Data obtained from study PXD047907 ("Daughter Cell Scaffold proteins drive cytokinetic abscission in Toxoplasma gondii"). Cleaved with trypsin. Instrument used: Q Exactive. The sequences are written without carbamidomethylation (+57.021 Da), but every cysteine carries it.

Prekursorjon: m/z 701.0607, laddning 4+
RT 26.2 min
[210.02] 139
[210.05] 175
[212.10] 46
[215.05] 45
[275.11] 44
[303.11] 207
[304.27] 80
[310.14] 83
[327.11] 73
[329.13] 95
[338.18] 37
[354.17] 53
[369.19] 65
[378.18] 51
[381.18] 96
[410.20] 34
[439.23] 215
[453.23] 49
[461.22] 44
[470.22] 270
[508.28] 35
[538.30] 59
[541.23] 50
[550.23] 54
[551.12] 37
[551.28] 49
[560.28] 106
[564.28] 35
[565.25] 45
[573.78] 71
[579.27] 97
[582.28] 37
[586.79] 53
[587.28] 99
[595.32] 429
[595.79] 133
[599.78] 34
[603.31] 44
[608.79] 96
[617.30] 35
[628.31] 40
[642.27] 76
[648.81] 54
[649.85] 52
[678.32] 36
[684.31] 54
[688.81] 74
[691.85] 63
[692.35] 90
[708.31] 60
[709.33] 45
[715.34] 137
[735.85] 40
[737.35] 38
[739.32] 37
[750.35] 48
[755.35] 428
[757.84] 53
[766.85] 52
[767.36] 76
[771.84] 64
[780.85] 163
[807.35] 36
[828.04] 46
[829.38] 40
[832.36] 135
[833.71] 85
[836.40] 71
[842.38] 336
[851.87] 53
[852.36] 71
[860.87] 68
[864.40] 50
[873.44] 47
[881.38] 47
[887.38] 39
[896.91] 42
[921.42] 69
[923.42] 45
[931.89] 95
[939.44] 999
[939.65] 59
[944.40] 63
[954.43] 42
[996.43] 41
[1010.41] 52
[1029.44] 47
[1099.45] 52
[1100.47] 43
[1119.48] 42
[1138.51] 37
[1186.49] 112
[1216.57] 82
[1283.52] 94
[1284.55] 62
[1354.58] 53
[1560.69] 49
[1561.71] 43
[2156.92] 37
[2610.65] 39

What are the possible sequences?
* AACPACLHEKPPDAPSCPSCGVTYR | confident, 99%

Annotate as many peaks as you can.
a3: 275.11
b3: 303.11
int(PPD): 310.14
int(ACP): 329.13
y2: 338.18
y6(2+): 378.18
int(PPDA): 381.18
y3: 439.23
y8-H2O(2+): 461.22
y8(2+): 470.22
y4: 538.30
y9-H2O(2+): 541.23
y9(2+): 550.23
int(PACLH): 579.27
y5: 595.32
y11(2+): 642.27
int(PACLHE): 708.31
y6-H2O: 737.35
y6: 755.35
y15(2+): 832.36
y22(3+): 833.71
y7: 842.38
b16(2+): 851.87
b8: 881.38
y8-H2O: 921.42
b17(2+): 931.89
y8: 939.44
b9: 1010.41
y18(2+): 1029.44
y9: 1099.45
b10: 1138.51
y10: 1186.49
y12: 1354.58

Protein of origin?
Glutaredoxin domain-containing protein (TGGT1_265510, A0A125YFS2), residues 186 to 210.

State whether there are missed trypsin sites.
No.

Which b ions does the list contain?
b3, b8, b9, b10, b16 and b17.

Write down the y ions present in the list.
y2, y3, y4, y5, y6, y7, y8, y9, y10, y11, y12, y15, y18 and y22.